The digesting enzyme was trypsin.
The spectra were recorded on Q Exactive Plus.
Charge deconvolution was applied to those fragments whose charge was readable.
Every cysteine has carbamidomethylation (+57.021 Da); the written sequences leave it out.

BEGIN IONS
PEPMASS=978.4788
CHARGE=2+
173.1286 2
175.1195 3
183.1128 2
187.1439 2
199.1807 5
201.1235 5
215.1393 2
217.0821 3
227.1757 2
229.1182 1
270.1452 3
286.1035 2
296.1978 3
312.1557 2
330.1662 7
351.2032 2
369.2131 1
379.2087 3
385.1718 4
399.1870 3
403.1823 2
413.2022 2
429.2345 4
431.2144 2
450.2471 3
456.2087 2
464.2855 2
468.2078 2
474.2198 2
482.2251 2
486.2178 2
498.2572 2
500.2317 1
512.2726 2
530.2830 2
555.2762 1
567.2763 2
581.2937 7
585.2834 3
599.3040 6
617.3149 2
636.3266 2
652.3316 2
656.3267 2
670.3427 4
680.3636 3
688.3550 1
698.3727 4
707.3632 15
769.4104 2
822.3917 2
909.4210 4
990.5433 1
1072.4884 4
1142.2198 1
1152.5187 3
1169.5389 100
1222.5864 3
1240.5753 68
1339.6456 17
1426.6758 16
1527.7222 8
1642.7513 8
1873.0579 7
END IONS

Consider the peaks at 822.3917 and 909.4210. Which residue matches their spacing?
The distance between the peaks is 87.0293, which fits the residue mass of serine (S), 87.0320.

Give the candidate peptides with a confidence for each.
{"VTIDTSVAPYSDAWAGFR": "high"}

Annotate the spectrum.
m/z 1169.5389: y10
m/z 1240.5753: y11
m/z 1339.6456: y12
m/z 1426.6758: y13
m/z 707.3632: y6
m/z 1527.7222: y14
m/z 1642.7513: y15
m/z 330.1662: int TID
m/z 599.3040: b6-H2O
m/z 201.1235: b2
m/z 1072.4884: y9
m/z 909.4210: y8
m/z 698.3727: b7-H2O
m/z 429.2345: b4
m/z 175.1195: y1
m/z 450.2471: y4
m/z 296.1978: b3-H2O
m/z 1152.5187: y10-NH3
m/z 379.2087: y3
m/z 217.0821: int DT
m/z 636.3266: y5
m/z 215.1393: int TI
m/z 822.3917: y7
m/z 431.2144: int TIDT
m/z 173.1286: a2
m/z 530.2830: b5
m/z 617.3149: b6
m/z 312.1557: int TID-H2O
m/z 403.1823: int DTSV
m/z 183.1128: b2-H2O
m/z 187.1439: int TI-CO
m/z 769.4104: b8-H2O
m/z 512.2726: b5-H2O
m/z 229.1182: int ID

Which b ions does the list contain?
b2, b4, b5 and b6.

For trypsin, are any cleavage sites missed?
Zero missed sites.